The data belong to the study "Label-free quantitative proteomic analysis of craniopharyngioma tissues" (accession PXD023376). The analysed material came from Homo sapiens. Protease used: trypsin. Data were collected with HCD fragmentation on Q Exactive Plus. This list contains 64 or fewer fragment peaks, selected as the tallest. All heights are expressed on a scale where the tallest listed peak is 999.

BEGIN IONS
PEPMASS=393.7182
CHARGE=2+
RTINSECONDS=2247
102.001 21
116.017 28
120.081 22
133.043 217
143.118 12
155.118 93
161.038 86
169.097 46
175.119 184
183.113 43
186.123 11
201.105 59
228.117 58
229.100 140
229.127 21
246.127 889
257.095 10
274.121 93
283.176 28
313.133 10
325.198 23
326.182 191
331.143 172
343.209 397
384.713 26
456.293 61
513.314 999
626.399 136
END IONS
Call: C[Carbamidomethyl]LGIPAR (very strong)
Modified residues: carbamidomethylation on C1
Share of listed intensity explained: 85%
Observed mass: 785.422 Da
Peak labels:
y5: 513.314
a2: 246.127
y3: 343.209
a1: 133.043
y3-NH3: 326.182
y1: 175.119
b3: 331.143
y6: 626.399
b2: 274.121
y4: 456.293
internal PA: 169.097
prec-H2O²⁺: 384.713
y3-H2O: 325.198
y2-NH3: 229.127
b3-H2O: 313.133